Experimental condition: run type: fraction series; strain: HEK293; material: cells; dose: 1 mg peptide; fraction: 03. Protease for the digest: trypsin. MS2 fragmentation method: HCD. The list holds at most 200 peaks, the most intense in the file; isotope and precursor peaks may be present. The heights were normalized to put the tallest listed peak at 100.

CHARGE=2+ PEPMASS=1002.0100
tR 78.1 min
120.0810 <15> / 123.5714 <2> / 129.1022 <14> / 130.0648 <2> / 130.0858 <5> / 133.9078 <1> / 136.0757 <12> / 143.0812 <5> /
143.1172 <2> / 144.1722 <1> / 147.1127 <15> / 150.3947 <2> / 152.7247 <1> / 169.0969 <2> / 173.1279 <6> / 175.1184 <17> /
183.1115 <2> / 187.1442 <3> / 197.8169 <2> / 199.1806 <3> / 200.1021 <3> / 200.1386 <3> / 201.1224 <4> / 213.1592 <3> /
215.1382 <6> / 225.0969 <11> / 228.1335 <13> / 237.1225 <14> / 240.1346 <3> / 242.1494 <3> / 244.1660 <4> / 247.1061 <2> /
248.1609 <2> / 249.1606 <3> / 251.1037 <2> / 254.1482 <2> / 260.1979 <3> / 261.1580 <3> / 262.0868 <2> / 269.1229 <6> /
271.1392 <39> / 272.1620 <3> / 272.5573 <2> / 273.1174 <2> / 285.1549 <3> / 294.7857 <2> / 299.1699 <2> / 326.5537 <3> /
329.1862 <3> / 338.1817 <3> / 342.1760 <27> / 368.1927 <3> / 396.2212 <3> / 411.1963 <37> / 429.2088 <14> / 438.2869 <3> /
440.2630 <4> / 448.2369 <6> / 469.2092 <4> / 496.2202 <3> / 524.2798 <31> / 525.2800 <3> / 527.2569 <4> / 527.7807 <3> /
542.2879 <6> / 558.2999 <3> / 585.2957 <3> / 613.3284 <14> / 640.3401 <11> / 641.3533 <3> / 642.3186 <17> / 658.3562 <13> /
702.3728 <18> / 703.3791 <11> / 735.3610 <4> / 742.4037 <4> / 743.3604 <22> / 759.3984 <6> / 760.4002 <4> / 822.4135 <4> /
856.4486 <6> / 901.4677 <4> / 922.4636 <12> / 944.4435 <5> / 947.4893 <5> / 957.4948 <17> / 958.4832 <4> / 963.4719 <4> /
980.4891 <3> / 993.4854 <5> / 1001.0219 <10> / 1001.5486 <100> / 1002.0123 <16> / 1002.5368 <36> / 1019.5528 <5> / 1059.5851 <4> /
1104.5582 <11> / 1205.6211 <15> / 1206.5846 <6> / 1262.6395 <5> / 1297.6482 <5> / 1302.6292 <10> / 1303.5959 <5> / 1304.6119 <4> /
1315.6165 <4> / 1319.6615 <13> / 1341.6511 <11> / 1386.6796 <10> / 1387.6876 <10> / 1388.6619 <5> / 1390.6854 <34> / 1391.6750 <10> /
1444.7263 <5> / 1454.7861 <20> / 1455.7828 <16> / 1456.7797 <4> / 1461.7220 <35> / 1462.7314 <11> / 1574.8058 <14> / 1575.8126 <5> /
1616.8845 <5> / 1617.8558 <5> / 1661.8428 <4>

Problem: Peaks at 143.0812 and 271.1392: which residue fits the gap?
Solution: The residue matching the gap of 128.0580 is glutamine (Q), residue mass 128.0586.

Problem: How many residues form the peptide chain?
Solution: A total of 19 residues.

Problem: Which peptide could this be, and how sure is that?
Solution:
1. [Carbamyl]-VQASLAANTFTITGHAETK (confidence 99%)

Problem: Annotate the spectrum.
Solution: {"120.0810": "immonium F", "129.1022": "y1-H2O", "130.0858": "y1-NH3", "143.0812": "b1", "147.1127": "y1", "173.1279": "internal SL-CO", "183.1115": "internal SL-H2O", "187.1442": "internal TI-CO", "200.1021": "internal QA", "201.1224": "internal SL", "215.1382": "internal TI", "248.1609": "y2", "271.1392": "b2", "342.1760": "b3", "411.1963": "b4-H2O", "429.2088": "b4", "448.2369": "y4", "524.2798": "b5-H2O", "525.2800": "b5-H2O isotope", "542.2879": "b5", "585.2957": "y5", "613.3284": "b6", "642.3186": "y6", "743.3604": "y7", "822.4135": "y16-H2O^2", "856.4486": "y8", "922.4636": "y18-NH3^2", "957.4948": "y9", "993.4854": "precursor-NH3^2", "1002.0123": "precursor^2", "1104.5582": "y10", "1205.6211": "y11", "1302.6292": "y12-NH3", "1319.6615": "y12", "1390.6854": "y13", "1444.7263": "y14-NH3", "1461.7220": "y14", "1462.7314": "y14 isotope", "1574.8058": "y15", "1575.8126": "y15 isotope", "1661.8428": "y16"}